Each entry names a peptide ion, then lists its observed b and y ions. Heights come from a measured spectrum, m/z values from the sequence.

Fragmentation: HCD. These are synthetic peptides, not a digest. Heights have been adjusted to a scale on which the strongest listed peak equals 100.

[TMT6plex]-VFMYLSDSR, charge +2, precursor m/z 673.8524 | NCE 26
175.1190[4] (y1), 262.1510[100] (y2), 329.2386[13] (b1), 476.3070[5] (b2), 577.2940[1] (y5),
607.3475[6] (b3), 740.3574[2] (y6), 770.4108[7] (b4), 871.3978[3] (y7), 883.4949[6] (b5),
970.5269[3] (b6), 1018.4662[12] (y8), 1085.5538[56] (b7), 1172.5859[2] (b8)

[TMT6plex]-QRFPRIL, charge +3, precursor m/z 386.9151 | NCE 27
120.0811[33] (imm. F), 132.1019[17] (y1), 257.6686[83] (b2++), 331.2028[33] (b3++), 358.2288[17] (b1),
498.3398[100] (y4), 645.4083[33] (y5)

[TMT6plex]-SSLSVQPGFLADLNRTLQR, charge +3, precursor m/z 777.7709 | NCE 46
175.1190[52] (y1), 317.2022[22] (b1), 337.2088[1] (y5++), 394.2303[2] (y6++), 404.2343[46] (b2),
416.2616[8] (y3), 450.7723[19] (y7++), 508.2858[1] (y8++), 517.3093[60] (y4), 543.8044[1] (y9++),
604.3503[100] (b4), 673.4104[2] (y5), 703.4188[22] (b5), 750.9177[3] (y13++), 831.4774[18] (b6),
900.5374[3] (y7), 985.5516[2] (b8)

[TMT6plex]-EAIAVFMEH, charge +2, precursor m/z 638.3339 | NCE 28
156.0768[100] (y1), 285.1194[19] (y2), 359.2128[4] (b1), 416.1598[12] (y3), 430.2499[5] (b2),
543.3340[15] (b3), 563.2283[9] (y4), 614.3711[29] (b4), 662.2966[2] (y5), 713.4395[63] (b5),
733.3338[2] (y6), 860.5079[60] (b6), 917.4550[2] (y8), 991.5484[33] (b7), 1120.5909[65] (b8)

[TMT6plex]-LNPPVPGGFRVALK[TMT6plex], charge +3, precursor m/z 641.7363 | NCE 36
343.2543[34] (b1), 376.2757[14] (y1), 457.2972[67] (b2), 489.3598[9] (y2), 538.8425[1] (y8++),
554.3500[6] (b3), 560.3969[15] (y3), 587.3689[19] (y9++), 632.8718[9] (b10++), 636.9031[2] (y10++),
651.4027[1] (b4), 659.4653[14] (y4), 682.4060[1] (b11++), 685.4295[21] (y11++), 717.9246[2] (b12++),
733.9559[100] (y12++), 750.4711[26] (b5), 774.4666[4] (b13++), 790.9774[52] (y13++), 847.5239[14] (b6),
904.5453[1] (b7), 961.5668[2] (b8), 1076.6777[1] (y8), 1108.6353[2] (b9), 1173.7306[17] (y9),
1272.7990[2] (y10), 1369.8517[7] (y11), 1466.9045[3] (y12)